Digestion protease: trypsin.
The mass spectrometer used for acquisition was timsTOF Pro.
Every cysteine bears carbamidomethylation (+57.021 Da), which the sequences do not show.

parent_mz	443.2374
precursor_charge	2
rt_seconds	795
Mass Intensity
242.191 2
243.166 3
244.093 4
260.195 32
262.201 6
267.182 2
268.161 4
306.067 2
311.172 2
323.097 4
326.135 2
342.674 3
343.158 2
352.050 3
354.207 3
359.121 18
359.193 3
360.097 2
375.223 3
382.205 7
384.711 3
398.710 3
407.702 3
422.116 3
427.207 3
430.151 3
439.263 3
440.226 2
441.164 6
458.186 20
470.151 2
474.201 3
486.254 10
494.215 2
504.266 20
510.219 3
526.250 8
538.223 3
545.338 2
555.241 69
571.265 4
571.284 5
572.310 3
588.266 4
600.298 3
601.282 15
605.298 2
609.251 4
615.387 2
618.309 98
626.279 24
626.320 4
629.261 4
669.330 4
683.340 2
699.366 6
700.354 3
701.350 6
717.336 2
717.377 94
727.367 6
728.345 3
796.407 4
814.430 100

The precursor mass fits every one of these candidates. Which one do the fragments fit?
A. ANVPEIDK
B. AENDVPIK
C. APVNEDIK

(C)
Matched b and y ions by option: 4 for A, 4 for B and 10 for C.

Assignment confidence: 0.99
Annotation:
y2: 260.195
y3: 375.223
y4: 504.266
y5: 618.309
y6: 717.377
y6++: 359.193
y7: 814.430
b3: 268.161
b4: 382.205
b6: 626.279
y4-H2O: 486.254
y5-H2O: 600.298
y5-NH3: 601.282
y6-H2O: 699.366
y6-NH3: 700.354
y7-H2O++: 398.710
b6-NH3: 609.251
internal-NE: 244.093
internal-PVN: 311.172
internal-VNE: 343.158
internal-NED: 359.121
internal-VNED: 458.186
internal-PVNED: 555.241